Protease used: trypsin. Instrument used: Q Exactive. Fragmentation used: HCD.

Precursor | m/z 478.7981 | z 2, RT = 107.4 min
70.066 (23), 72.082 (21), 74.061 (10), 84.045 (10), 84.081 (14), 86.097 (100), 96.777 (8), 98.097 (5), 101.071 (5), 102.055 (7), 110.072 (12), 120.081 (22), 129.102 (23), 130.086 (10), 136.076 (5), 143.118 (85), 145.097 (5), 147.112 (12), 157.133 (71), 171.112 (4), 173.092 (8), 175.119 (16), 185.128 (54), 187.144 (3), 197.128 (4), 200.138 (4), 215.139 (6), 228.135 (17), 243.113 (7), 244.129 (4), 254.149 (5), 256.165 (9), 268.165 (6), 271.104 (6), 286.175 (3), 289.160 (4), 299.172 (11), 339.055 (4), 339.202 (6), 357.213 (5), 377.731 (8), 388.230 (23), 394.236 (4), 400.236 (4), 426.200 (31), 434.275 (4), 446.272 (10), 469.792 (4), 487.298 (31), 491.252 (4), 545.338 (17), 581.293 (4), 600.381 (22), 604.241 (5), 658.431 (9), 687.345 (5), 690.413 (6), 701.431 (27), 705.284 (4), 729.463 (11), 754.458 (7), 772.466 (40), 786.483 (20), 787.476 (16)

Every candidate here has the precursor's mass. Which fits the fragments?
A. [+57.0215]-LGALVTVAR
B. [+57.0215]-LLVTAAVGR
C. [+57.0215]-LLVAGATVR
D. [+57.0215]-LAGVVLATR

A - [+57.0215]-LGALVTVAR. Matched ions (b and y): 9 for A, 3 for B, 4 for C and 5 for D.

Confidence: 85%
Identified fragments: imm. L/I 86.097; a1 143.118; imm. V 72.082; y8 786.483; b2 228.135; y5 545.338; y1 175.119; y7 729.463; b3 299.172; imm. T 74.061; y4 446.272; y6 658.431; precursor-18^2 469.792; b1 171.112; a2 200.138